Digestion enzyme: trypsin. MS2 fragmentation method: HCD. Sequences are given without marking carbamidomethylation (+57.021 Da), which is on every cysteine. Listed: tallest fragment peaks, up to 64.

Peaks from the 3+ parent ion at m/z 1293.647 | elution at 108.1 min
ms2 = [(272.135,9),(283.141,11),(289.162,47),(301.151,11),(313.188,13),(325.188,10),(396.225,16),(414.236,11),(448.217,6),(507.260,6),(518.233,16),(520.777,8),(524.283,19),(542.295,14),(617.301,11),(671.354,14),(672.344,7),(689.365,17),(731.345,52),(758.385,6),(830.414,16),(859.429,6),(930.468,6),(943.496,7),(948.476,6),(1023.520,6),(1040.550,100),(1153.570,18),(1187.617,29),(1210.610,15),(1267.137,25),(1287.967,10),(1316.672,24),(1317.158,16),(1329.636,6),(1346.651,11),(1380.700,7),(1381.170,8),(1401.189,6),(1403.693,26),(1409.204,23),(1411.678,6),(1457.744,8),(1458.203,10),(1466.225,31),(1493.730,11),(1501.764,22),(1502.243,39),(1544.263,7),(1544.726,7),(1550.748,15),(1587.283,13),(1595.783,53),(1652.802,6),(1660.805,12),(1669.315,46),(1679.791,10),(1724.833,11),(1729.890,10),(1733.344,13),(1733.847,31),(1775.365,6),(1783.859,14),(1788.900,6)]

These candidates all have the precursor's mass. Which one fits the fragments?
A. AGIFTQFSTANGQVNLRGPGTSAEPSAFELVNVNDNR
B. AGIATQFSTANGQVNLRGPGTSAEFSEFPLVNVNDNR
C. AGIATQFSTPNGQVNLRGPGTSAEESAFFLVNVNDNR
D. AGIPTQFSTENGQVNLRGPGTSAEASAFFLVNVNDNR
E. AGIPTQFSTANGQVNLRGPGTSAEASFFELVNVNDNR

(B)
For the b and y ions, the match counts are 6 for A, 28 for B, 16 for C, 8 for D and 7 for E.

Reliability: 0.99
Labelled peaks:
y2-NH3 272.135
int(ATQ-H2O) 283.141
y2 289.162
int(ATQ) 301.151
b4 313.188
b5-H2O 396.225
b5 414.236
int(ATQF) 448.217
y4 518.233
y9++ 520.777
b6-H2O 524.283
b6 542.295
y5 617.301
b7-H2O 671.354
b7-NH3 672.344
b7 689.365
y6 731.345
b8-H2O 758.385
y7 830.414
b9-H2O 859.429
b10-H2O 930.468
y8 943.496
b10 948.476
y9-NH3 1023.520
y9 1040.550
y21++ 1153.570
y10 1187.617
y23++ 1267.137
parent-NH3+++ 1287.967
y11 1316.672
b14-NH3 1329.636
y25++ 1380.700
y12 1403.693
y26++ 1409.204
b28-NH3++ 1411.678
y27++ 1466.225
y13 1550.748
y30-NH3++ 1587.283
y30++ 1595.783
y31-NH3++ 1660.805
y31++ 1669.315
y14 1679.791
y32-NH3++ 1724.833
b17 1729.890
y32++ 1733.344
y32++ 13C 1733.847
y33-NH3++ 1775.365
y33++ 1783.859